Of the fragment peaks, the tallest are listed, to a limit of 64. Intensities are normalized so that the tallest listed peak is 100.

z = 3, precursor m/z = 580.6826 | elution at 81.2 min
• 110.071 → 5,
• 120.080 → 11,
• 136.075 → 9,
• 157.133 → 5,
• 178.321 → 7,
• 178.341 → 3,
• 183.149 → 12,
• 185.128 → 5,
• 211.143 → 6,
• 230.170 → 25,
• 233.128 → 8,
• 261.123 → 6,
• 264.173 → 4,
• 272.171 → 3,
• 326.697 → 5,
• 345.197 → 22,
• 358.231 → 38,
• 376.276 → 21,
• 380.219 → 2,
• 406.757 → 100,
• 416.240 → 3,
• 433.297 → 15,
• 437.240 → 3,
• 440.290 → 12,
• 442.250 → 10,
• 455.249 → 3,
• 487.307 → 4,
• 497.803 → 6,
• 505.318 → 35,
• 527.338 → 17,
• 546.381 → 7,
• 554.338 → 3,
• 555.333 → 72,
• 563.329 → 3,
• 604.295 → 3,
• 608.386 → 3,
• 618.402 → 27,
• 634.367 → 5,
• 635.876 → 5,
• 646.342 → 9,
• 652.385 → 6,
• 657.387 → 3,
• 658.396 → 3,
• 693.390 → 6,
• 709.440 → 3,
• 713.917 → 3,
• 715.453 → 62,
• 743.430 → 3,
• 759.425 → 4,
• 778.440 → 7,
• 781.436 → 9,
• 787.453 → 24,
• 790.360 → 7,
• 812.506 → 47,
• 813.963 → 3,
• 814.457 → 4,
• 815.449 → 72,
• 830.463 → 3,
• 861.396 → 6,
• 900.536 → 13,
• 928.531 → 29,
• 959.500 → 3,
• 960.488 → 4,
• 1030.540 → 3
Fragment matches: 376.276 is y1; 505.318 is y2; 618.402 is y3; 715.453 is y4; 358.231 is y4 2+; 812.506 is y5; 406.757 is y5 2+; 345.197 is b1; 442.250 is b2; 555.333 is b3; 652.385 is b4; 815.449 is b5; 928.531 is b6; 487.307 is y2-H2O; 527.338 is a3; 787.453 is a5; 900.536 is a6; 183.149 is PI-CO internal; 211.143 is PI internal; 233.128 is PY-CO internal; 261.123 is PY internal; 437.240 is PPLE internal; 136.075 is immonium Y; 230.170 is cleaved tag
Peptide call: (+229.16)-DPIPYLPPLEK(+229.16) (confidence 0.99)
Modified residues: a TMT 6/10/11-plex tag on the N-terminus and a TMT 6/10/11-plex tag on K11 | Elemental formula: C78[13C]8H136N14[15N]2O21 | Calculated monoisotopic mass: 1739.0275 Da | Precursor mass error: -0.9 ppm | Bond coverage: 10 of 10 | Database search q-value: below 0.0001 | Source protein: U1 small nuclear ribonucleoprotein 70 kDa (SNRNP70, P08621) | Taxon: Homo sapiens | Stretches of unproven order: none

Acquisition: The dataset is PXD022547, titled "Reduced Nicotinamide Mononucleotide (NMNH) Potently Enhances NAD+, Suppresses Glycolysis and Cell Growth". In terms of species, the sample is from Homo sapiens. Experimental condition: material: cultured cells. Proteins were proteolysed with trypsin. Spectra from Orbitrap Fusion Lumos, fragmentation method HCD.